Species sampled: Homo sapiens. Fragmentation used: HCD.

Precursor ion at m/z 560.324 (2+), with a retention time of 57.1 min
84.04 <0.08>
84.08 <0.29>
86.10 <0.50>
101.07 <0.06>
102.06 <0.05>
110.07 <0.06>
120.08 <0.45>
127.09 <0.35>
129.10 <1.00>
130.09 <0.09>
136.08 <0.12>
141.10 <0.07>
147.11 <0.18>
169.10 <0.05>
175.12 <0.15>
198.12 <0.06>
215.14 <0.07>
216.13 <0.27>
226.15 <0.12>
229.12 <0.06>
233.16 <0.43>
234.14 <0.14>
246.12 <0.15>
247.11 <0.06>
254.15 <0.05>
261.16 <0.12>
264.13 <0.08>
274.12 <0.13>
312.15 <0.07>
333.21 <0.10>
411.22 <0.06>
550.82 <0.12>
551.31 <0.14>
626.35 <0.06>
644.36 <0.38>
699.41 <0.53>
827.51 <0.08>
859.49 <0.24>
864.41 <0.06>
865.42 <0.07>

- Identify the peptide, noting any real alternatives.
  FLSKPVDVSK
Confidence in the match: very high

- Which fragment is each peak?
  [(129.10, "y1-H2O"), (86.10, "imm L/I"), (120.08, "imm F"), (233.16, "a2"), (644.36, "y6"), (84.08, "imm K-NH3"), (216.13, "y2-H2O"), (859.49, "y8"), (147.11, "y1"), (234.14, "y2"), (261.16, "b2"), (226.15, "int KP"), (333.21, "y3"), (130.09, "y1-NH3"), (312.15, "int PVD"), (411.22, "int PVDV"), (626.35, "y6-H2O")]

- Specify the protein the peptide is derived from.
  Phosphoserine aminotransferase (PSAT1, Q9Y617), residues 181 to 190.

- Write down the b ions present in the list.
  b2.

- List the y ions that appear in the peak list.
  y1, y2, y3, y6 and y8.